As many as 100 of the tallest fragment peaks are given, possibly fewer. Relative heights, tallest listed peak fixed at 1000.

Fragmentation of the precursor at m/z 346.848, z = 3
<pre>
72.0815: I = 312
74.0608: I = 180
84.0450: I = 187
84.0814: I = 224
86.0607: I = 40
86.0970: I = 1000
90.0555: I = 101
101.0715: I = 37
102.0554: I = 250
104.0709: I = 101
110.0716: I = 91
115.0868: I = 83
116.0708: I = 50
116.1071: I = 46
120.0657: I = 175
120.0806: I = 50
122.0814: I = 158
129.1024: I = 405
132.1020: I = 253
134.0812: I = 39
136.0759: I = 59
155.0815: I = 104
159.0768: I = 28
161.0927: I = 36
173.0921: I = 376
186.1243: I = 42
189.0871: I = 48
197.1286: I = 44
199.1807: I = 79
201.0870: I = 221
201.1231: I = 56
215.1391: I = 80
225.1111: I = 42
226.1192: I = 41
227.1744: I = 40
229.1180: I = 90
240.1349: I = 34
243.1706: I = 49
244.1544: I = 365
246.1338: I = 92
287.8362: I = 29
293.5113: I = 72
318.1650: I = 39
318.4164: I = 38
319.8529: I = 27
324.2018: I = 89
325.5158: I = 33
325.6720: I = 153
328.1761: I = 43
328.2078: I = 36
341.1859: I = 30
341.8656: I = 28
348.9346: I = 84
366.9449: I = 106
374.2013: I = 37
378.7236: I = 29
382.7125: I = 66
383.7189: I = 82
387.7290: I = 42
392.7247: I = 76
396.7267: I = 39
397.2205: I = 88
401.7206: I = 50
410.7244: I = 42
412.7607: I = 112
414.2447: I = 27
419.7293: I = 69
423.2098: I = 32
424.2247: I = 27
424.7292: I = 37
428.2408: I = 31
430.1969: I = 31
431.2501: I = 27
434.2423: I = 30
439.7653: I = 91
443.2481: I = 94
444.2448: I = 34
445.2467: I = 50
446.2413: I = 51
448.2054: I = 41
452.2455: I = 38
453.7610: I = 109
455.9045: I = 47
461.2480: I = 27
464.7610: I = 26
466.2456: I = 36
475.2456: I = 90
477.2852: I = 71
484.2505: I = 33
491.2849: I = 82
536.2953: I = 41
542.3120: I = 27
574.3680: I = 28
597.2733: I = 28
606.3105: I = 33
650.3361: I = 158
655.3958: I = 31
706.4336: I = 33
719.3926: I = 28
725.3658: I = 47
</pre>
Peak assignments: 120.0657 y1 +T, 597.2733 y5, 725.3658 y6 +K, 419.7293 y7 2+ +I, 484.2505 y8 2+ +E, 201.0870 b2 +AE, 102.0554 y1-H2O, 387.7290 y7-CH4SO 2+, 410.7244 y7-H2O 2+, 475.2456 y8-H2O 2+, 173.0921 a2, 325.5158 precursor-CH4SO 3+, 74.0608 immonium T, 84.0450 immonium E-H2O, 84.0814 immonium K-NH3, 86.0970 immonium L/I
Best hit: AEIKKMM[+15.9949]AT, toss-up; alternatively AEIKKM[+15.9949]MAT, toss-up
Localization is not certain.
Protein: Succinate dehydrogenase [ubiquinone] iron-sulfur subunit, mitochondrial (SDHB, P21912)
Location: 264-272
Precursor neutral mass: 1037.522 Da

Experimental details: The sample was sourced from Homo sapiens. The sample: strain: HMy2.C1R transfected with HLA-B*40:02; material: B lymphoblastoid cells; extract: HLA class I-bound peptides (W6/32 immunoaffinity, acid elution). Digestion protocol: none (no protease). Which instrument and fragmentation? Q Exactive and HCD.